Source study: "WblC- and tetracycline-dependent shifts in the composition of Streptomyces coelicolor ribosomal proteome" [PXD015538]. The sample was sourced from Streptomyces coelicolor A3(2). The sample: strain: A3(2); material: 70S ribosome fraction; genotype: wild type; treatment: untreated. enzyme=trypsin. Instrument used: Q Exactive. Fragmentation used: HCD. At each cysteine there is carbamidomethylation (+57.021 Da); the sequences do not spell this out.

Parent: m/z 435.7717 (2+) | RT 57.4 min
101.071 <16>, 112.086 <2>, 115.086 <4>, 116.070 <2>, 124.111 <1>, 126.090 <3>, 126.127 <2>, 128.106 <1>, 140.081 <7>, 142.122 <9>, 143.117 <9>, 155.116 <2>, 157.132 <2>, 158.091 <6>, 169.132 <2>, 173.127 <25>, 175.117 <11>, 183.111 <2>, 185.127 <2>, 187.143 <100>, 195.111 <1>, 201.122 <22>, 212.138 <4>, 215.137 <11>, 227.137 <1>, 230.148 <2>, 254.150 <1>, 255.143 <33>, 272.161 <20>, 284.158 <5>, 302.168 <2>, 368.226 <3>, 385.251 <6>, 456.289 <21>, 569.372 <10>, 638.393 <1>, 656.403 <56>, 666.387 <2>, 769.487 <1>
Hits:
- TLSLALPR (almost certain, 99%)
Calculated mass: 869.5335 Da
Precursor error: -5.3 ppm
Intensity explained: 83%
Bonds covered: 6 of 7
Protein match: Large ribosomal subunit protein uL5 (rplE, Q9L0C8)
Protein positions: 108-115
Neutral mass: 869.529 Da
Stretches of unproven order: L6-P7
Peak assignments: {"y1": 175.117, "y3": 385.251, "y4": 456.289, "y5": 569.372, "y6": 656.403, "y7": 769.487, "b2": 215.137, "b3": 302.168, "y1-17": 158.091, "y2-17": 255.143, "y3-17": 368.226, "y6-18": 638.393, "b3-18": 284.158, "a2": 187.143, "LA-28 internal": 157.132, "LS-28 internal": 173.127, "LS-18 internal": 183.111, "LA internal": 185.127, "LS internal": 201.122, "SLA-18 internal": 254.150, "SLA internal": 272.161, "imm. R-17": 112.086}